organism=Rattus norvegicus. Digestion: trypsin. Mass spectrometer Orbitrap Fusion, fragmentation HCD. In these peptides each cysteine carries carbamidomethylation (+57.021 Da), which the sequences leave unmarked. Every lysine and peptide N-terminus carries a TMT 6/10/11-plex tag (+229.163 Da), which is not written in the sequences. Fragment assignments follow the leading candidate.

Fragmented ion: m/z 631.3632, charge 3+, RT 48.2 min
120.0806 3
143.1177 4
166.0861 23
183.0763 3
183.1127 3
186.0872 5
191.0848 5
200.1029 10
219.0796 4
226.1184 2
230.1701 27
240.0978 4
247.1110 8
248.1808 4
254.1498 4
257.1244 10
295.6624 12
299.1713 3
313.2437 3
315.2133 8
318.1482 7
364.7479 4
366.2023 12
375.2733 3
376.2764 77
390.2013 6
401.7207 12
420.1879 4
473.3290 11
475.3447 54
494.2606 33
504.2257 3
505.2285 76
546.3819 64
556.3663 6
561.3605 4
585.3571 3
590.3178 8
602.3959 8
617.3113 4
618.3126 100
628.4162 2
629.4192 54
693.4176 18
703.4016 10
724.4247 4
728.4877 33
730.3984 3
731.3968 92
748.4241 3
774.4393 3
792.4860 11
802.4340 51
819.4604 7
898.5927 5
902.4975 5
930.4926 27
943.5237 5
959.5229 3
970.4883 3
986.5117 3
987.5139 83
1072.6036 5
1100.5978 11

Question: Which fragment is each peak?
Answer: 376.28 y1+; 475.34 y2+; 546.38 y3+; 693.42 y4+; 792.49 y5+; 390.20 b1+; 505.23 b2+; 618.31 b3+; 731.40 b4+; 802.43 b5+; 930.49 b6+; 987.51 b7+; 1100.60 b8+; 629.42 y4-CH4SO+; 728.49 y5-CH4SO+; 898.59 y7-CH4SO+; 970.49 b7-NH3+; 590.32 a3+; 703.40 a4+; 774.44 a5+; 902.50 a6+; 959.52 a7+; 1072.60 a8+; 186.09 internal-QG; 191.08 internal-M(+15.99)A-CO; 200.10 internal-AQ; 219.08 internal-M(+15.99)A; 247.11 internal-VM(+15.99); 257.12 internal-AQG; 299.17 internal-QGI; 318.15 internal-VM(+15.99)A; 230.17 whole tag

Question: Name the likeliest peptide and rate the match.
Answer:
* CDIIAQGIVM(+15.99)AVK, probability 99%

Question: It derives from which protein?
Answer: Succinate--CoA ligase [ADP-forming] subunit beta, mitochondrial (Sucla2, A0A8I6A1U8), residues 372 to 384.

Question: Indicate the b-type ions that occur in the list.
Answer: b1, b2, b3, b4, b5, b6, b7 and b8.

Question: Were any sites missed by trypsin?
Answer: No.

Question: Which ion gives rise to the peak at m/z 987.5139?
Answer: What appears at m/z 987.5139 is b7+, namely the first 7 residues (CDIIAQG), charge 1+.